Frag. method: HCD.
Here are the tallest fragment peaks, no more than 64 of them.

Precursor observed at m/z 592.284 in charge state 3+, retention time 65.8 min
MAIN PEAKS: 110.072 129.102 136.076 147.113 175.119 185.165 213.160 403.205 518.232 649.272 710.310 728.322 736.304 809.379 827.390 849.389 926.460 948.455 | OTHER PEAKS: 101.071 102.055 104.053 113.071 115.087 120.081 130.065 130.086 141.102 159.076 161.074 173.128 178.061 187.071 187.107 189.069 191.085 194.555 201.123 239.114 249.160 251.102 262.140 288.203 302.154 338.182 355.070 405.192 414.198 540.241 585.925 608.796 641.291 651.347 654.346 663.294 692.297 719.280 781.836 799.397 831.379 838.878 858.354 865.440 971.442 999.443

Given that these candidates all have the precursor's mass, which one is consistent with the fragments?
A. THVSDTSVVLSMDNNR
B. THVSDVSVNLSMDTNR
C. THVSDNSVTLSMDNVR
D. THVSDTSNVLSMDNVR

Answer: A

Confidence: 99%
Peak assignments:
104.053 → imm M
110.072 → imm H
173.128 → int. LS-CO
175.119 → y1
185.165 → int. VL-CO
187.107 → int. VS
201.123 → int. LS
213.160 → int. VL
239.114 → b2
338.182 → b3
403.205 → y3
405.192 → b8-H2O^2+
414.198 → b8^2+
518.232 → y4
540.241 → b5
641.291 → b6
649.272 → y5
710.310 → b7-H2O
719.280 → y6-NH3
728.322 → b7
736.304 → y6
799.397 → a8
809.379 → b8-H2O
827.390 → b8
831.379 → y7-H2O
849.389 → y7
926.460 → b9
948.455 → y8